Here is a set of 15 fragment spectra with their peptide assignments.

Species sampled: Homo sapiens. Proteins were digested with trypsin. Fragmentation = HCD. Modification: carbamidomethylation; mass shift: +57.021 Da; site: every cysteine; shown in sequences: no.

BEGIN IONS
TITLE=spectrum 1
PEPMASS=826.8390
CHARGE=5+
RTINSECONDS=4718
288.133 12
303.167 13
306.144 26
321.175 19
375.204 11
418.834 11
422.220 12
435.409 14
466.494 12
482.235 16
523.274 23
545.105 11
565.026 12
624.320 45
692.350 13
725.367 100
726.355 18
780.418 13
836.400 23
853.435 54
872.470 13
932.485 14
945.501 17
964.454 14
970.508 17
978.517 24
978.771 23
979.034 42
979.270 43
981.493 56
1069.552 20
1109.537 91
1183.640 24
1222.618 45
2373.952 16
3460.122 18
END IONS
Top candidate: FASFIDKVQFLEQQNKVLETKWNLLQQQTTTTSSK with an M+1 precursor - very likely
Neutral mass: 4129.159 Da (M+1 peak)
Labelled peaks: 288.133 -> b3-H2O; 303.167 -> y3-H2O; 306.144 -> b3; 321.175 -> y3; 375.204 -> internal-VQF; 422.220 -> y4; 482.235 -> y9-H2O 2+; 523.274 -> y5; 624.320 -> y6; 725.367 -> y7; 836.400 -> y8-NH3; 853.435 -> y8; 964.454 -> y9-NH3; 981.493 -> y9; 1109.537 -> y10; 1183.640 -> b20 2+; 1222.618 -> y11

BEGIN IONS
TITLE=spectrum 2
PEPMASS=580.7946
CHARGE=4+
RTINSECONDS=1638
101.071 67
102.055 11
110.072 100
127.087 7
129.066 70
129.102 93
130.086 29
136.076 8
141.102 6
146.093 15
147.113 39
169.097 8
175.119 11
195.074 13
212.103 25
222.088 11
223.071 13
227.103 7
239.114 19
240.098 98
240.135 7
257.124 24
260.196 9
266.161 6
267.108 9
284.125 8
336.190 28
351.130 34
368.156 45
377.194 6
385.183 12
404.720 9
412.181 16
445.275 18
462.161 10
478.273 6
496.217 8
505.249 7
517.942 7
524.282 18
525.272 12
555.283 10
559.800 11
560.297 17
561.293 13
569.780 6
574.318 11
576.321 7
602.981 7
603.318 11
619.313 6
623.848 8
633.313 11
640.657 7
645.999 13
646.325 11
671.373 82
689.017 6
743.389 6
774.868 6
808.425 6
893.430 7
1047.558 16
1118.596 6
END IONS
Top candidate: (pyro)-QQQQQQQGHKAPAAHPEGQLK - near certain
Neutral mass: 2319.149 Da
Labelled peaks: 101.071 -> Imm-Q; 102.055 -> Imm-E; 110.072 -> Imm-H; 129.102 -> y1-H2O; 130.086 -> y1-NH3; 141.102 -> internal-AP-CO; 147.113 -> y1; 169.097 -> internal-AP; 212.103 -> a2; 222.088 -> b2-H2O; 223.071 -> b2-NH3; 227.103 -> internal-PE; 240.098 -> b2; 240.135 -> internal-APA; 257.124 -> internal-QQ; 260.196 -> y2; 266.161 -> internal-HK; 284.125 -> internal-PEG; 336.190 -> y6 2+; 351.130 -> b3-NH3; 368.156 -> b3; 377.194 -> internal-PAAH; 385.183 -> internal-QQQ; 404.720 -> y7 2+; 412.181 -> internal-PEGQ; 445.275 -> y4; 496.217 -> b4; 524.282 -> y10 2+; 559.800 -> y11 2+; 574.318 -> y5; 623.848 -> y12 2+; 671.373 -> y6; 808.425 -> y7; 1047.558 -> y10; 1118.596 -> y11

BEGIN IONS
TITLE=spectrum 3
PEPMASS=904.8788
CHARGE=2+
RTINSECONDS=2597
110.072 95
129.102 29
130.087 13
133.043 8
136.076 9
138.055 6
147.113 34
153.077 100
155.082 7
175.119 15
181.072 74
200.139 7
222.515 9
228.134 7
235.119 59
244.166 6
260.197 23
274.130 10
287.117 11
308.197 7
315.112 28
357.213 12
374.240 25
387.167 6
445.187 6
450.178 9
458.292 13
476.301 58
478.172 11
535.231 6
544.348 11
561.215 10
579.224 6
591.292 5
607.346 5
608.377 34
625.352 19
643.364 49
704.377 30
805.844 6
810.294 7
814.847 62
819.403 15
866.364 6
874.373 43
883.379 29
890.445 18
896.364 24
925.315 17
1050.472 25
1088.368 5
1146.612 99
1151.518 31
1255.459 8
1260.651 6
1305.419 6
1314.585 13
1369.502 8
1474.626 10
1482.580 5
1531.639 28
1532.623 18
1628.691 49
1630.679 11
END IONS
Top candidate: (carb)-HPGCYTCADCGLNLK - near certain
Neutral mass: 1807.743 Da
Labelled peaks: 110.072 -> Imm-H; 129.102 -> y1-H2O; 130.087 -> y1-NH3; 133.043 -> Imm-C(cam); 136.076 -> Imm-Y; 147.113 -> y1; 153.077 -> a1; 155.082 -> internal-PG; 181.072 -> b1; 200.139 -> internal-LN-CO; 228.134 -> internal-LN; 260.197 -> y2; 315.112 -> internal-PGC; 357.213 -> y3-NH3; 374.240 -> y3; 445.187 -> internal-CGLN; 544.348 -> y5; 579.224 -> internal-PGCYT; 704.377 -> y6; 805.844 -> y14-H2O 2+; 814.847 -> y14 2+; 819.403 -> y7; 890.445 -> y8; 896.364 -> p-NH3 2+; 1050.472 -> y9; 1151.518 -> y10; 1314.585 -> y11; 1474.626 -> y12; 1531.639 -> y13; 1628.691 -> y14

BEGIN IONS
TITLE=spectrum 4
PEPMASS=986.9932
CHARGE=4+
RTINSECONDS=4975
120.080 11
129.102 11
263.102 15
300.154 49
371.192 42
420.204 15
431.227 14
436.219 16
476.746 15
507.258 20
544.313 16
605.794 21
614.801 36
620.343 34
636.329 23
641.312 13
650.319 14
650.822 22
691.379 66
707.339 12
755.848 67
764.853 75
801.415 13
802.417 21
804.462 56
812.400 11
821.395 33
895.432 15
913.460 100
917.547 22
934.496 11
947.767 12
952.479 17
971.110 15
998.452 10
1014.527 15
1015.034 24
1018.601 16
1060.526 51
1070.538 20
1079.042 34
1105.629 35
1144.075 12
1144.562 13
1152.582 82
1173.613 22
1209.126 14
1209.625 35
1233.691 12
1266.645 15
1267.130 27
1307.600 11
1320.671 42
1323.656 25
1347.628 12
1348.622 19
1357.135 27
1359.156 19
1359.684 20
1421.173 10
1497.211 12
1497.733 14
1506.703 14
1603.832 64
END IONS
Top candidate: (ac)-YGVKPHDIFEANDLFENTNHTQVQSTLLALASMAK - near certain
Neutral mass: 3943.944 Da
Labelled peaks: 120.080 -> Imm-F; 129.102 -> y1-H2O; 263.102 -> b2; 420.204 -> b7 2+; 436.219 -> y4; 476.746 -> b8 2+; 507.258 -> y5; 544.313 -> y11-H2O 2+; 605.794 -> b10-H2O 2+; 614.801 -> b10 2+; 620.343 -> y6; 641.312 -> b11-H2O 2+; 650.319 -> b11 2+; 650.822 -> b11 2+ isotope; 691.379 -> y7; 707.339 -> b12 2+; 755.848 -> b13-H2O 2+; 764.853 -> b13 2+; 804.462 -> y8; 812.400 -> b14-H2O 2+; 821.395 -> b14 2+; 917.547 -> y9; 952.479 -> b8; 1014.527 -> y19 2+; 1015.034 -> y19 2+ isotope; 1018.601 -> y10; 1070.538 -> y20-NH3 2+; 1079.042 -> y20 2+; 1105.629 -> y11; 1144.075 -> y21-NH3 2+; 1152.582 -> y21 2+; 1209.126 -> y22 2+; 1209.625 -> y22 2+ isotope; 1233.691 -> y12; 1266.645 -> y23 2+; 1323.656 -> y24 2+; 1347.628 -> b23-H2O 2+

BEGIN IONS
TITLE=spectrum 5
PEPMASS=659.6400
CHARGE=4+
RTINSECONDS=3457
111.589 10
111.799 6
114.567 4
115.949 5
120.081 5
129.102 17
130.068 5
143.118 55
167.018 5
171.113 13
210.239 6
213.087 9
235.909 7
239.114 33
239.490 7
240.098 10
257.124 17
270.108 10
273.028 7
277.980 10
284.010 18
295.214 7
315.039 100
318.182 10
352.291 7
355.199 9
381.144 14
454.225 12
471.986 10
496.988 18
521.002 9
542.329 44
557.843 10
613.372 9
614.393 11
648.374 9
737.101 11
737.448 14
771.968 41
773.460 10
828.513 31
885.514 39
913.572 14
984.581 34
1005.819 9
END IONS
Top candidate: AVQQPDGLAVLGIFLKVGSAKPGLQK with an M+1 precursor - very likely
Neutral mass: 2634.531 Da (M+1 peak)
Labelled peaks: 120.081 -> Imm-F; 129.102 -> y1-H2O; 143.118 -> a2; 171.113 -> b2; 270.108 -> internal-PDG; 318.182 -> internal-GIF; 542.329 -> y5; 771.968 -> y15 2+; 828.513 -> y16 2+; 885.514 -> y9; 913.572 -> y18 2+; 984.581 -> y10

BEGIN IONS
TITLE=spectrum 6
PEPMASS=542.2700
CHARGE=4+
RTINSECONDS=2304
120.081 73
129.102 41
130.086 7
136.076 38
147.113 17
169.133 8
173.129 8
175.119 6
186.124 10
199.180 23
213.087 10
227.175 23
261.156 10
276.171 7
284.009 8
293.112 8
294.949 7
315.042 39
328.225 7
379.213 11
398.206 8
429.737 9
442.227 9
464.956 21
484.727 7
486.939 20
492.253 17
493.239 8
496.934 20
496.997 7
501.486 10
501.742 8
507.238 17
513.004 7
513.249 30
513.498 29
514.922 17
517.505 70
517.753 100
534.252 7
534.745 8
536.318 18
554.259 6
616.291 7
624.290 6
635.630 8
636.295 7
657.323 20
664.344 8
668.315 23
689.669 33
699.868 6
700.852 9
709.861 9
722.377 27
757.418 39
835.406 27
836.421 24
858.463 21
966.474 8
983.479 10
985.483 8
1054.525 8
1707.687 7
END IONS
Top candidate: VPDGKPENQFAFNGEFKNK - near certain
Neutral mass: 2165.051 Da
Labelled peaks: 120.081 -> Imm-F; 129.102 -> y1-H2O; 130.086 -> y1-NH3; 147.113 -> y1; 169.133 -> a2; 261.156 -> y2; 398.206 -> internal-PDGK; 492.253 -> y8 2+; 493.239 -> y17 4+; 517.505 -> y18 4+; 517.753 -> y18 4+ isotope; 536.318 -> y4; 657.323 -> y17 3+; 689.669 -> y18 3+; 722.377 -> y6; 835.406 -> y14 2+; 836.421 -> y7; 966.474 -> y8-NH3; 983.479 -> y8; 985.483 -> y17 2+; 1054.525 -> y9

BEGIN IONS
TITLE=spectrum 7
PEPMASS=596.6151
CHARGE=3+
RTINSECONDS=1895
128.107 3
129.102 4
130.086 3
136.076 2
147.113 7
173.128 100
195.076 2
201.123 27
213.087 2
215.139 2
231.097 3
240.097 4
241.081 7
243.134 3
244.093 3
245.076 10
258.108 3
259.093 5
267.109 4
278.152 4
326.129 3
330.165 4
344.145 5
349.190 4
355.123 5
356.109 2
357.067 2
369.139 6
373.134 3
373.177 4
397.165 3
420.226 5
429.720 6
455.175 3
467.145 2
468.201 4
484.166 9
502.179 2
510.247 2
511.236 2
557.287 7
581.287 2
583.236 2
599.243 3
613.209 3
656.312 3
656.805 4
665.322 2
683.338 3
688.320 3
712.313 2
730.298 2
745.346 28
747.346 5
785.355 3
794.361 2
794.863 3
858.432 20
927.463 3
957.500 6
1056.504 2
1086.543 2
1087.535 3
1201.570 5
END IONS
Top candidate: SLEEQN(deam)EVIGMHAAMK - very likely
Neutral mass: 1786.823 Da
Labelled peaks: 129.102 -> y1-H2O; 130.086 -> y1-NH3; 147.113 -> y1; 173.128 -> a2; 201.123 -> b2; 215.139 -> internal-LE-CO; 231.097 -> internal-EE-CO; 240.097 -> internal-EQ-H2O; 241.081 -> internal-EE-H2O; 243.134 -> internal-LE; 244.093 -> internal-QN(deam); 245.076 -> internal-N(deam)E; 258.108 -> internal-EQ; 259.093 -> internal-EE; 278.152 -> y2; 326.129 -> internal-GMH; 330.165 -> b3; 344.145 -> internal-N(deam)EV; 349.190 -> y3; 355.123 -> internal-EQN(deam)-H2O; 373.134 -> internal-EQN(deam); 373.177 -> y7 2+; 397.165 -> internal-GMHA; 420.226 -> y4; 429.720 -> y8 2+; 502.179 -> internal-EEQN(deam); 557.287 -> y5; 656.312 -> y12-H2O 2+; 656.805 -> y12-NH3 2+; 665.322 -> y12 2+; 688.320 -> y6; 745.346 -> y7; 785.355 -> y14-H2O 2+; 794.361 -> y14 2+; 794.863 -> y14 2+ isotope; 858.432 -> y8; 957.500 -> y9; 1086.543 -> y10; 1201.570 -> y11

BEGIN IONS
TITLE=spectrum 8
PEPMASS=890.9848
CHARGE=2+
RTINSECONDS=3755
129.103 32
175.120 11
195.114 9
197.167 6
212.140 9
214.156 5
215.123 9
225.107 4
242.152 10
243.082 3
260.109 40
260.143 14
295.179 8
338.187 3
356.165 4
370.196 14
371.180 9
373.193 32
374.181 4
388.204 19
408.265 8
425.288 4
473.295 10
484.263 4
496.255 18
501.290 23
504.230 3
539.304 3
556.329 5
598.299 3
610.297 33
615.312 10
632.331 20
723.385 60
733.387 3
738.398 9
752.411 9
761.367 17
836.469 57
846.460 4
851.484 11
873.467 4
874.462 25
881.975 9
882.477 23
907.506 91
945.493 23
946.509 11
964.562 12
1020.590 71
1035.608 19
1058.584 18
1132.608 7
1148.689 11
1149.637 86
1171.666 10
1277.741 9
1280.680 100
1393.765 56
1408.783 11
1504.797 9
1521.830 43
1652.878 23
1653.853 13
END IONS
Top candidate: KMQLMELAILNGTYR - near certain
Neutral mass: 1779.955 Da
Labelled peaks: 175.120 -> y1; 214.156 -> internal-QL-CO; 242.152 -> internal-QL; 260.109 -> internal-MQ; 260.143 -> b2; 338.187 -> y2; 370.196 -> b3-H2O; 371.180 -> b3-NH3; 373.193 -> internal-MQL; 388.204 -> b3; 473.295 -> a4; 484.263 -> b4-NH3; 496.255 -> y4; 501.290 -> b4; 610.297 -> y5; 615.312 -> b5-NH3; 632.331 -> b5; 723.385 -> y6; 752.411 -> y13-H2O 2+; 761.367 -> b6; 836.469 -> y7; 846.460 -> a7; 874.462 -> b7; 881.975 -> p-H2O 2+; 882.477 -> p-NH3 2+; 907.506 -> y8; 945.493 -> b8; 1020.590 -> y9; 1058.584 -> b9; 1132.608 -> y10-NH3; 1149.637 -> y10; 1171.666 -> b10; 1280.680 -> y11; 1393.765 -> y12; 1504.797 -> y13-NH3; 1521.830 -> y13; 1652.878 -> y14

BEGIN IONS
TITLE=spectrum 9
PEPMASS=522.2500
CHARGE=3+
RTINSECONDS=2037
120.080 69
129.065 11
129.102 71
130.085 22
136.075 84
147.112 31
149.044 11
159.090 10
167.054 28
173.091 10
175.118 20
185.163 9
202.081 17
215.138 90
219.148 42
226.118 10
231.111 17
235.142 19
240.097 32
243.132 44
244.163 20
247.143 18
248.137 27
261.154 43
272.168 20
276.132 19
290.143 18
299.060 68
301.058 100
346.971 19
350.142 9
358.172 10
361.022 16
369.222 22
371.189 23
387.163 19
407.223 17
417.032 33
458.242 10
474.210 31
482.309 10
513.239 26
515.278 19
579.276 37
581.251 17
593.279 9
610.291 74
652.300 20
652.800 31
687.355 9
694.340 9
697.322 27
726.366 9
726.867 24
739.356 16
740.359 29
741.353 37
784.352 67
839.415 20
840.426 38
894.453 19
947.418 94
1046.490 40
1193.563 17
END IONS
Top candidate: IEQFVYSSPHDNK with an M+1 precursor - very likely
Neutral mass: 1563.728 Da (M+1 peak)
Labelled peaks: 120.080 -> Imm-F; 129.102 -> y1-H2O; 130.085 -> y1-NH3; 136.075 -> Imm-Y; 147.112 -> y1; 215.138 -> a2; 219.148 -> internal-FV-CO; 243.132 -> b2; 247.143 -> internal-FV; 248.137 -> internal-QF-CO; 261.154 -> y2; 276.132 -> internal-QF; 350.142 -> internal-PHD; 358.172 -> y3-H2O; 371.189 -> b3; 474.210 -> y8 2+; 513.239 -> y4; 610.291 -> y5; 652.300 -> b11 2+; 652.800 -> y11-NH3 2+; 697.322 -> y6; 784.352 -> y7; 947.418 -> y8; 1046.490 -> y9; 1193.563 -> y10

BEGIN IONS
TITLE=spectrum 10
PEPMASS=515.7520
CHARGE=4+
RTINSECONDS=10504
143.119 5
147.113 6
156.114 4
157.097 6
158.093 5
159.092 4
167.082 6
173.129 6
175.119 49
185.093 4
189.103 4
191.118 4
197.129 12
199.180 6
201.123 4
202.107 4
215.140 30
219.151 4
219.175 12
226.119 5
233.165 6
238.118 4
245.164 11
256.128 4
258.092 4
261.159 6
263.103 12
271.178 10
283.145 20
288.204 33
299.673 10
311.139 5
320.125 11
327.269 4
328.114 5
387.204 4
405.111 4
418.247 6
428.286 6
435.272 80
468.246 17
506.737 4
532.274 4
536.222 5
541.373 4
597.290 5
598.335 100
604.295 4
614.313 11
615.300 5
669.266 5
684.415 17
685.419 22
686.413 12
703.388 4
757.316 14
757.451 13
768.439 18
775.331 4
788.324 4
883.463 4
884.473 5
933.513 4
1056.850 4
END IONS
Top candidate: EIKDECPSAFDGLYFLR - near certain
Neutral mass: 2058.979 Da
Labelled peaks: 157.097 -> internal-PS-CO; 158.093 -> y1-NH3; 167.082 -> internal-PS-H2O; 175.119 -> y1; 185.093 -> internal-PS; 215.140 -> a2; 233.165 -> internal-FL-CO; 238.118 -> internal-PSA-H2O; 256.128 -> internal-PSA; 258.092 -> internal-CP; 261.159 -> internal-FL; 263.103 -> internal-FD; 271.178 -> y2-NH3; 283.145 -> internal-YF-CO; 288.204 -> y2; 299.673 -> y4 2+; 311.139 -> internal-YF; 320.125 -> internal-FDG; 405.111 -> internal-DEC; 418.247 -> y3-NH3; 435.272 -> y3; 468.246 -> b4-H2O; 597.290 -> b5-H2O; 598.335 -> y4; 615.300 -> b5; 757.316 -> b6-H2O; 768.439 -> y6; 775.331 -> b6; 883.463 -> y7; 884.473 -> y7 isotope

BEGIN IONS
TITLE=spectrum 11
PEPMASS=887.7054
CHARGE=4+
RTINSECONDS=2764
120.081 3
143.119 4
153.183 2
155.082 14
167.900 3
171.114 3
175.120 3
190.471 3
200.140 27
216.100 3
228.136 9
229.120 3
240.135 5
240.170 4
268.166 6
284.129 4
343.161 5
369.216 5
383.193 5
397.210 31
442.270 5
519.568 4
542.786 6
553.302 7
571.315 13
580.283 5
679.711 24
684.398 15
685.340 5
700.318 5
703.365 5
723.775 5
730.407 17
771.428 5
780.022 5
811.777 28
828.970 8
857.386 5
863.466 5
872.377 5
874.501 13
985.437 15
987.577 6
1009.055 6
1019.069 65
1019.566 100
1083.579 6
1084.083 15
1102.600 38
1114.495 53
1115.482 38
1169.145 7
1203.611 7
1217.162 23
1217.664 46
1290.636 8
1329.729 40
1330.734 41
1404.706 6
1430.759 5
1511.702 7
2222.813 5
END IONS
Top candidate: ITFHGEGDQEPGLEPGDIIIVLDQKDHAVFTR with an M+1 precursor - very likely; else ITFHGEGDQEPGLEPGDIIIVLDQ(deam)KDHAVFTR - long shot
Either deamidation, or the instrument picked a heavier isotope.
Neutral mass: 3546.792 Da (M+1 peak)
Labelled peaks under the best match: 120.081 -> Imm-F; 175.120 -> y1; 268.166 -> internal-PGL; 383.193 -> internal-PGDI; 397.210 -> internal-EPGL; 542.786 -> y9-NH3 2+; 679.711 -> y18 3+; 685.340 -> b6; 730.407 -> y6; 771.428 -> y13 2+; 811.777 -> y22 3+; 857.386 -> b8; 985.437 -> b9; 1019.069 -> y18 2+; 1019.566 -> y18 2+ isotope; 1083.579 -> y19 2+; 1084.083 -> y19 2+ isotope; 1114.495 -> b10; 1217.162 -> y22 2+; 1217.664 -> y22 2+ isotope

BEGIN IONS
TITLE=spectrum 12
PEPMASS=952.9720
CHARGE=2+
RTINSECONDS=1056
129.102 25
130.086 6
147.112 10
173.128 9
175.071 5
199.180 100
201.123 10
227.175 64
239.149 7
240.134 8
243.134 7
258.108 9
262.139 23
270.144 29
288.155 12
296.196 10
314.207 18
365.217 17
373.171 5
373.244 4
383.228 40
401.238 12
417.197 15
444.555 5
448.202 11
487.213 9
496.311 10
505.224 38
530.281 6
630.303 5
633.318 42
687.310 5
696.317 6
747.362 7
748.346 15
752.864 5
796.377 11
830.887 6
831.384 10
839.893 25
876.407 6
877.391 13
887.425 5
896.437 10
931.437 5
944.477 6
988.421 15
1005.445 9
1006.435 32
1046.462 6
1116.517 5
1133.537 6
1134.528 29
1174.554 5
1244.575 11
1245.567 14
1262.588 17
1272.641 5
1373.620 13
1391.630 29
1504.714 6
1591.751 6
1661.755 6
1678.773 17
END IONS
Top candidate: IISSIEQKEEN(deam)KGGEDK - near certain
Neutral mass: 1903.929 Da
Labelled peaks: 129.102 -> y1-H2O; 130.086 -> y1-NH3; 147.112 -> y1; 173.128 -> internal-IS-CO; 175.071 -> internal-SS; 199.180 -> a2; 201.123 -> internal-IS; 227.175 -> b2; 243.134 -> internal-IE; 258.108 -> internal-EQ; 262.139 -> y2; 270.144 -> internal-ISS-H2O; 288.155 -> internal-ISS; 296.196 -> b3-H2O; 314.207 -> b3; 373.171 -> y3-H2O; 373.244 -> a4; 383.228 -> b4-H2O; 401.238 -> b4; 417.197 -> internal-SSIE; 448.202 -> y4; 487.213 -> y5-H2O; 496.311 -> b5-H2O; 505.224 -> y5; 633.318 -> y6; 687.310 -> y12-H2O 2+; 696.317 -> y12 2+; 748.346 -> y7; 752.864 -> y13 2+; 796.377 -> y14 2+; 830.887 -> y15-H2O 2+; 831.384 -> y15-NH3 2+; 839.893 -> y15 2+; 877.391 -> y8; 887.425 -> y16-H2O 2+; 896.437 -> y16 2+; 944.477 -> p-NH3 2+; 988.421 -> y9-H2O; 1006.435 -> y9; 1116.517 -> y10-H2O; 1134.528 -> y10; 1244.575 -> y11-H2O; 1245.567 -> y11-NH3; 1262.588 -> y11; 1272.641 -> b11; 1373.620 -> y12-H2O; 1391.630 -> y12; 1504.714 -> y13; 1591.751 -> y14; 1661.755 -> y15-NH3; 1678.773 -> y15

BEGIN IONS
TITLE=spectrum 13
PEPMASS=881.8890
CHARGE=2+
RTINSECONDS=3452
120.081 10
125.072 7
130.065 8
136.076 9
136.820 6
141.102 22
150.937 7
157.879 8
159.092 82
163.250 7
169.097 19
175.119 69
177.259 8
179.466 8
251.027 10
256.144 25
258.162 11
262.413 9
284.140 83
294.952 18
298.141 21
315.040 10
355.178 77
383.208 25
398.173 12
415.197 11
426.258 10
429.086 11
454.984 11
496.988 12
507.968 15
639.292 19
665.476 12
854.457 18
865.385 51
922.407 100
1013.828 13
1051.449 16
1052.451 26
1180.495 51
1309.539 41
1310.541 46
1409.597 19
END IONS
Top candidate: APWVEQ(deam)EGPEYWDR - near certain
Neutral mass: 1761.763 Da
Labelled peaks: 136.076 -> Imm-Y; 141.102 -> a2; 159.092 -> Imm-W; 169.097 -> b2; 175.119 -> y1; 256.144 -> internal-PW-CO; 284.140 -> internal-PW; 355.178 -> b3; 383.208 -> internal-PWV; 415.197 -> internal-WVE; 639.292 -> y4; 865.385 -> y6; 922.407 -> y7; 1051.449 -> y8; 1180.495 -> y9; 1309.539 -> y10; 1310.541 -> y10 isotope

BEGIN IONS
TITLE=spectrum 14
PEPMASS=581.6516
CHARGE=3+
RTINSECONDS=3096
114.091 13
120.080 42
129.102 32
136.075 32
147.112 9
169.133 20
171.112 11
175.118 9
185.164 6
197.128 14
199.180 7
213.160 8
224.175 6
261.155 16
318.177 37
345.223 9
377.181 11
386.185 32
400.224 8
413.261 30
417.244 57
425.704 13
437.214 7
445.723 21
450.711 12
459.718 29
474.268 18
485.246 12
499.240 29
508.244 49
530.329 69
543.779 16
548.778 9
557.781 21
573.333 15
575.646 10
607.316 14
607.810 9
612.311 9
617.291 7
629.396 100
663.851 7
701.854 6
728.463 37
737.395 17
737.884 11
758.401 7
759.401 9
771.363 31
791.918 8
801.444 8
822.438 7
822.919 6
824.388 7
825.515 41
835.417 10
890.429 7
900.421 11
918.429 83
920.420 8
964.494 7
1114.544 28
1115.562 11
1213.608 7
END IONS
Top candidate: (ac)-VKDRDDFPVVLVGNK - near certain
Neutral mass: 1741.933 Da
Labelled peaks: 114.091 -> a1; 120.080 -> Imm-F; 129.102 -> y1-H2O; 147.112 -> y1; 169.133 -> internal-PV-CO; 185.164 -> internal-VL-CO; 197.128 -> internal-PV; 213.160 -> internal-VL; 261.155 -> y2; 318.177 -> y3; 377.181 -> b6-H2O 2+; 386.185 -> b6 2+; 400.224 -> y4-NH3; 413.261 -> y8 2+; 417.244 -> y4; 450.711 -> b7-H2O 2+; 459.718 -> b7 2+; 499.240 -> b8-H2O 2+; 508.244 -> b8 2+; 530.329 -> y5; 548.778 -> b9-H2O 2+; 557.781 -> b9 2+; 575.646 -> p-H2O 3+; 607.316 -> b10 2+; 629.396 -> y6; 663.851 -> b11 2+; 728.463 -> y7; 737.395 -> y13 2+; 771.363 -> b6; 801.444 -> y14 2+; 825.515 -> y8; 890.429 -> a7; 900.421 -> b7-H2O; 918.429 -> b7; 1114.544 -> b9; 1213.608 -> b10

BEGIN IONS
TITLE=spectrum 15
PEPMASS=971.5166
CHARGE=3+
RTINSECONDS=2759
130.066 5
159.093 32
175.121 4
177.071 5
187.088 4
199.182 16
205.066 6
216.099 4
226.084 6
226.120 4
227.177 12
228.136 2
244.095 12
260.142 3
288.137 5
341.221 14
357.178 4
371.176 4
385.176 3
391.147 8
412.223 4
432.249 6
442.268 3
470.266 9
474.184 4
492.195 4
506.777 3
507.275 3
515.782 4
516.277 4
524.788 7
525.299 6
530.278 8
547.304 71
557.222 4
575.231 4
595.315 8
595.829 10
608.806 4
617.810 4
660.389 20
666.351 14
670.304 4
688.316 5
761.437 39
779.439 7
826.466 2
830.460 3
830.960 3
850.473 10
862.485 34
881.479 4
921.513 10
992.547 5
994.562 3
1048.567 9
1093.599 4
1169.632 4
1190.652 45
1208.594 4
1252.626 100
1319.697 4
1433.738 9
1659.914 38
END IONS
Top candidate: (carb)-DAGQISGLNVLRVINEPTAAALAYGLDK - very likely
Neutral mass: 2911.528 Da
Labelled peaks: 357.178 -> internal-INE; 412.223 -> internal-PTAAA; 432.249 -> y4; 547.304 -> y11 2+; 595.315 -> y5; 595.829 -> y12 2+; 666.351 -> y6; 779.439 -> y7; 850.473 -> y8; 921.513 -> y9; 992.547 -> y10; 1093.599 -> y11; 1190.652 -> y12; 1319.697 -> y13; 1433.738 -> y14